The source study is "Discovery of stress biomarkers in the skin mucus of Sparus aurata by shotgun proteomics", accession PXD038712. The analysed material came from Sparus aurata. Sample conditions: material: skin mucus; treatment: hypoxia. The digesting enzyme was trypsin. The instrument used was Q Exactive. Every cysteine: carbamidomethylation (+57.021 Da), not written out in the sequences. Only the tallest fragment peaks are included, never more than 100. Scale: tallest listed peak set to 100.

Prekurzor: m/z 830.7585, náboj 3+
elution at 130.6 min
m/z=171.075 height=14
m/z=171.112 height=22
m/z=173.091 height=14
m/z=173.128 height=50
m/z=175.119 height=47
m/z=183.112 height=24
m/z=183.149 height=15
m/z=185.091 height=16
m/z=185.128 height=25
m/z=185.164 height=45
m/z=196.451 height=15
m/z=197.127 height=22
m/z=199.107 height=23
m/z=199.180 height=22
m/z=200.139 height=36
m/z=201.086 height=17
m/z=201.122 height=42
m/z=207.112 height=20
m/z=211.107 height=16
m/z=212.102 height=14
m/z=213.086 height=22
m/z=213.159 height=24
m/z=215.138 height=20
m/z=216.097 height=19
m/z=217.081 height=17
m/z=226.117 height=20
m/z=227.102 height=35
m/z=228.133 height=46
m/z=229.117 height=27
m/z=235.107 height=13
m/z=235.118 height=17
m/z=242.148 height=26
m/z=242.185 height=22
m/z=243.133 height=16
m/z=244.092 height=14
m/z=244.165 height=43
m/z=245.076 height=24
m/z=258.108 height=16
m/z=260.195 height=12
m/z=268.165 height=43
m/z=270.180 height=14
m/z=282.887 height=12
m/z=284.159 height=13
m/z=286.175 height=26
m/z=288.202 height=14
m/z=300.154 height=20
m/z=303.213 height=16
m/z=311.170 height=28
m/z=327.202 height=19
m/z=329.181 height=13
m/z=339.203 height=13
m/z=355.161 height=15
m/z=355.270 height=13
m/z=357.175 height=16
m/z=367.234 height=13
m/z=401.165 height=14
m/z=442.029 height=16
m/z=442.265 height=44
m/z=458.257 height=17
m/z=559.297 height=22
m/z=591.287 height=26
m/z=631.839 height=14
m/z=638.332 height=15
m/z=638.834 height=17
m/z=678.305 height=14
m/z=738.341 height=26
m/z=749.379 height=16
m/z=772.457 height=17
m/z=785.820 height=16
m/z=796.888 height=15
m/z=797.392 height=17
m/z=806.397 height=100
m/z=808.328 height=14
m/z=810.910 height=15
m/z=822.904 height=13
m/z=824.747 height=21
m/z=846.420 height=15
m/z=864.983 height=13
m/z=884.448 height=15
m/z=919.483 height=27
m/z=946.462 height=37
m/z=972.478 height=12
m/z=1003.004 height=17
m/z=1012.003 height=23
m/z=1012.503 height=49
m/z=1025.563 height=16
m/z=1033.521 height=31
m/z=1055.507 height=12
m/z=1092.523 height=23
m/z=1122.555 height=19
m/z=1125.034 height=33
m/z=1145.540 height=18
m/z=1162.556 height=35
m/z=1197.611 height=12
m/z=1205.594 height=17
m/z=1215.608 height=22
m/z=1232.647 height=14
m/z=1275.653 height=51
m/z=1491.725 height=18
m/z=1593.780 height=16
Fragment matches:
m/z 806.397: y7
m/z 1275.653: y11
m/z 946.462: y17^2
m/z 1162.556: y10
m/z 1125.034: y20^2
m/z 1033.521: y9
m/z 919.483: y8
m/z 1215.608: b11
m/z 242.185: b2
m/z 824.747: precursor-18^3
m/z 300.154: internal AEV
m/z 1145.540: y10-17
m/z 1491.725: y13
m/z 235.118: b4-17^2
m/z 797.392: y14^2 M+1
m/z 1003.004: y18^2
m/z 638.834: y11^2 M+1
m/z 357.175: internal IEN
m/z 303.213: y2
m/z 749.379: y6
m/z 846.420: y15^2
m/z 638.332: y11^2
m/z 796.888: y14^2
m/z 339.203: b3-18
m/z 1197.611: b11-18
Best candidate: LKDEIAEVTSEIENLGSTEERK - 99%
Modified residues: none
Molecular formula: C104H176N28O42
Calculated monoisotopic mass: 2489.2497 Da
Precursor mass error: +1.6 ppm
Cleavages seen: 13 of 21
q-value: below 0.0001
Source protein: Cytohesin 1a (CYTH1, A0A671YRR8)
Taxon: Sparus aurata